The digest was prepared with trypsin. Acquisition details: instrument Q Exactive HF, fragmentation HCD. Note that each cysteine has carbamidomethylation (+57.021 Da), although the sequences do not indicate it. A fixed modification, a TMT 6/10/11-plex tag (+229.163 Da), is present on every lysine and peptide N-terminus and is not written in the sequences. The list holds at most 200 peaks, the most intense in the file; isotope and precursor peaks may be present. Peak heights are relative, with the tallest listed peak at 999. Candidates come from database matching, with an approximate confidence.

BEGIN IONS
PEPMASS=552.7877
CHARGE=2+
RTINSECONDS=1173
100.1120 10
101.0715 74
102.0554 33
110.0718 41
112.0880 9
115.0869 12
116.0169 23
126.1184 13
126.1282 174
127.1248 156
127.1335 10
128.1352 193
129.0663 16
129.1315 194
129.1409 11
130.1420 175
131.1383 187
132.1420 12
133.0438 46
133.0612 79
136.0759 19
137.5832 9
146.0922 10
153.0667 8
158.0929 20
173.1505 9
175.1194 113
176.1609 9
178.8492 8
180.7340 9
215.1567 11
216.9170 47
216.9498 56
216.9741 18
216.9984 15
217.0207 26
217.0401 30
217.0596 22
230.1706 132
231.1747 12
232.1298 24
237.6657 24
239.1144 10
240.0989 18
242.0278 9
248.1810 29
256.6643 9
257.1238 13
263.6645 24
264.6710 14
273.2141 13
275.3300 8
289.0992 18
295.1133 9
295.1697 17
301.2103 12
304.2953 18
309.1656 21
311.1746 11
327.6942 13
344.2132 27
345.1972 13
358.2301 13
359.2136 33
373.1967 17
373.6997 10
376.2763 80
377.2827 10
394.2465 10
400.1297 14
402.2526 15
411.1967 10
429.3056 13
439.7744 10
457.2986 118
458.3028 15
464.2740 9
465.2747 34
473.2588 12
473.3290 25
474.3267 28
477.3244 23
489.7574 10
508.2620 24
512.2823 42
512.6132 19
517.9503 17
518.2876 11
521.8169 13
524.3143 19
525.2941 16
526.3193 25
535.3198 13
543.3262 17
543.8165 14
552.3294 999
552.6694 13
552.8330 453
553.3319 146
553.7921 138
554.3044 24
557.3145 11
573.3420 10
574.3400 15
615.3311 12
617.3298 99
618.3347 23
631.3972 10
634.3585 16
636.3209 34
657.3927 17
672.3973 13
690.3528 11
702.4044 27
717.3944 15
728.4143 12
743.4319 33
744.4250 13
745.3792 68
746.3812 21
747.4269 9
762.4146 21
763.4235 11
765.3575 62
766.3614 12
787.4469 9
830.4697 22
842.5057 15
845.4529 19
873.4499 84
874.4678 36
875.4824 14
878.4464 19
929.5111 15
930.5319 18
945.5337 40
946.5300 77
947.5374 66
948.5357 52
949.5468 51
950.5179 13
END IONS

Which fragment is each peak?
* 133.0612 = y1
* 232.1298 = y2
* 344.2132 = b1
* 457.2986 = b2
* 617.3298 = b3
* 873.4499 = b5
* 429.3056 = a2
* 845.4529 = a5
* 101.0715 = imm Q
* 133.0438 = imm C(cam)
* 230.1706 = whole tag
* 126.1184 = reporter
* 126.1282 = reporter
* 127.1248 = reporter
* 127.1335 = reporter
* 128.1352 = reporter
* 129.1315 = reporter
* 129.1409 = reporter
* 130.1420 = reporter
* 131.1383 = reporter
* 132.1420 = reporter 13C
* 231.1747 = whole tag 13C
* 458.3028 = b2 13C
* 618.3347 = b3 13C

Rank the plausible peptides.
NICQQVN (0.98)

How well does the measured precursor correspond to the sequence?
The deviation from the calculated m/z of 552.7871 is +1.1 ppm.

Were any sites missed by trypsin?
No missed cleavages.

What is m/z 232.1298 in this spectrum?
The peak at m/z 232.1298 belongs to y2, i.e. the last 2 residues (VN), charge 1+.

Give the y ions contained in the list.
y1 and y2.